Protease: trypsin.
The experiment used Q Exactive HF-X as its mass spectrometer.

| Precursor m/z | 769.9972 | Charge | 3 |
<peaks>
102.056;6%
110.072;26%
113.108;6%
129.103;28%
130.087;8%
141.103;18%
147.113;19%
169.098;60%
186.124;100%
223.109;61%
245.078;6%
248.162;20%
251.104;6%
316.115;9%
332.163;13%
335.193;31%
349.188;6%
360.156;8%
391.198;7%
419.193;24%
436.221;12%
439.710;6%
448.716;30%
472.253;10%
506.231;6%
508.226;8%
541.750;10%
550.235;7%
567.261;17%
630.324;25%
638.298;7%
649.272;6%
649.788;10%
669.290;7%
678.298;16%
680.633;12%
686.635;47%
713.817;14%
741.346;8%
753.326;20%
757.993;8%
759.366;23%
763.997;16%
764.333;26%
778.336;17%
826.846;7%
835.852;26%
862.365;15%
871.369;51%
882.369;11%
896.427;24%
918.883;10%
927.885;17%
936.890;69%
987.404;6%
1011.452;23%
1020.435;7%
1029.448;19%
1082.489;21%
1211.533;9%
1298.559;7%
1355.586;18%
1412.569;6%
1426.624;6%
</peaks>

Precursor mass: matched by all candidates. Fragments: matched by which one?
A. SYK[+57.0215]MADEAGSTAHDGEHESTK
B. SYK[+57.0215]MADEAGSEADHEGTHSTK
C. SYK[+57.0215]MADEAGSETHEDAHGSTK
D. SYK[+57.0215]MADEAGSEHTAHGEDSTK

Result: B, SYK[+57.0215]MADEAGSEADHEGTHSTK. Matched b and y ions: 22 for A, 33 for B, 24 for C and 24 for D.

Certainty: fairly high
Matched peaks: 102.056 = E immonium | 110.072 = H immonium | 129.103 = y1-H2O | 130.087 = y1-NH3 | 147.113 = y1 | 223.109 = a2 | 245.078 = internal-DE | 248.162 = y2 | 251.104 = b2 | 316.115 = internal-ADE | 335.193 = y3 | 349.188 = internal-YK[+57.0215] | 419.193 = b3-NH3 | 436.221 = b3 | 439.710 = y8-H2O(2+) | 448.716 = y8(2+) | 472.253 = y4 | 506.231 = y9(2+) | 541.750 = y10(2+) | 550.235 = b4-NH3 | 567.261 = b4 | 630.324 = y6 | 638.298 = b5 | 649.272 = b12(2+) | 649.788 = y12(2+) | 669.290 = y13-H2O(2+) | 678.298 = y13(2+) | 686.635 = y19(3+) | 713.817 = y14(2+) | 753.326 = b6 | 759.366 = y7 | 763.997 = prec-H2O(3+) | 764.333 = prec-H2O(3+) M+1 | 778.336 = y15(2+) | 826.846 = y16-H2O(2+) | 835.852 = y16(2+) | 862.365 = y17-H2O(2+) | 871.369 = y17(2+) | 882.369 = b7 | 896.427 = y8 | 927.885 = y18-H2O(2+) | 936.890 = y18(2+) | 987.404 = b18(2+) | 1011.452 = y9 | 1020.435 = y19-H2O(2+) | 1029.448 = y19(2+) | 1082.489 = y10 | 1211.533 = y11 | 1298.559 = y12 | 1355.586 = y13 | 1412.569 = b13 | 1426.624 = y14